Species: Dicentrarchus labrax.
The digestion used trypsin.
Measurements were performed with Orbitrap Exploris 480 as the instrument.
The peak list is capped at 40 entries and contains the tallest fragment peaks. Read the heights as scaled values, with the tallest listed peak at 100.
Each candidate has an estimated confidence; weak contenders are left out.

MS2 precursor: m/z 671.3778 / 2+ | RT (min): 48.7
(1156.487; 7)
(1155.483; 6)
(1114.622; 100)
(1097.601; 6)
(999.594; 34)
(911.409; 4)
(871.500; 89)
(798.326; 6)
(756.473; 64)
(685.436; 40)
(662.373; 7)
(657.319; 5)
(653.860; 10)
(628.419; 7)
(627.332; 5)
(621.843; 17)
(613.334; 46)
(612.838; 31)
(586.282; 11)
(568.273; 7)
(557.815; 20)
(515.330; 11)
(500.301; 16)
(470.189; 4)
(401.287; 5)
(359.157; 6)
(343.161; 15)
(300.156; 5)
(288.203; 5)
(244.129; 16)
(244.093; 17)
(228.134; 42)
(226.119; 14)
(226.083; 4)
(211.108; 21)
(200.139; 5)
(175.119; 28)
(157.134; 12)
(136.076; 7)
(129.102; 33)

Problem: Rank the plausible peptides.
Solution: ETLQNQLINIR (95%)

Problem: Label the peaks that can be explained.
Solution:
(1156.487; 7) none
(1155.483; 6) none
(1114.622; 100) none
(1097.601; 6) none
(999.594; 34) none
(911.409; 4) none
(871.500; 89) none
(798.326; 6) none
(756.473; 64) y6
(685.436; 40) none
(662.373; 7) precursor-18(2+)
(657.319; 5) none
(653.860; 10) none
(628.419; 7) y5
(627.332; 5) none
(621.843; 17) none
(613.334; 46) none
(612.838; 31) none
(586.282; 11) b5
(568.273; 7) b5-18
(557.815; 20) none
(515.330; 11) y4
(500.301; 16) none
(470.189; 4) none
(401.287; 5) none
(359.157; 6) none
(343.161; 15) none
(300.156; 5) none
(288.203; 5) y2
(244.129; 16) none
(244.093; 17) none
(228.134; 42) none
(226.119; 14) none
(226.083; 4) none
(211.108; 21) none
(200.139; 5) none
(175.119; 28) y1
(157.134; 12) none
(136.076; 7) none
(129.102; 33) none

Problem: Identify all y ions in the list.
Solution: y1, y2, y4, y5 and y6.

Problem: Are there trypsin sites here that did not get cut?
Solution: There are none.

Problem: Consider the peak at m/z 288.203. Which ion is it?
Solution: The annotation at m/z 288.203 is y2, which stands for the last 2 residues (IR), charge 1+.

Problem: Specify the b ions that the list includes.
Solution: b5.